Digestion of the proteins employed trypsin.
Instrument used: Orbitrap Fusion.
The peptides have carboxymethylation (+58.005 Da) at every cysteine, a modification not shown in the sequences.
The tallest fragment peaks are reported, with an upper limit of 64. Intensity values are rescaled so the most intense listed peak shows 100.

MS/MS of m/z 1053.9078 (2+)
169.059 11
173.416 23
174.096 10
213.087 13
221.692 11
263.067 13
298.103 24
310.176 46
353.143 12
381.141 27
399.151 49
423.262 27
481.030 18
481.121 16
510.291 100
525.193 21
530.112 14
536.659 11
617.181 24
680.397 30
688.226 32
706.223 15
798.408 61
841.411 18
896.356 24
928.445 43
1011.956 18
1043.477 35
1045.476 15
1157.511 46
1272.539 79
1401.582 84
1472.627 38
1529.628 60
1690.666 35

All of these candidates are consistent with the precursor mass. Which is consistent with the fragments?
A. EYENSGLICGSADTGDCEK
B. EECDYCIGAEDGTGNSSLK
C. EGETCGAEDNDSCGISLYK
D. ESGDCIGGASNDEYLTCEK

C fits best. The number of matched b and y ions is 0 for A, 0 for B, 14 for C and 0 for D.

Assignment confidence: 0.99
Identified fragments: 510.291 is y4, 1401.582 is y12, 1272.539 is y11, 1529.628 is y14, 399.151 is b4-H2O, 310.176 is y2, 1157.511 is y10, 928.445 is y8, 1472.627 is y13, 1043.477 is y9, 1690.666 is y15, 688.226 is b7-H2O, 680.397 is y6, 423.262 is y3, 896.356 is y16++, 298.103 is b3-H2O, 617.181 is b6-H2O, 841.411 is y7, 169.059 is b2-H2O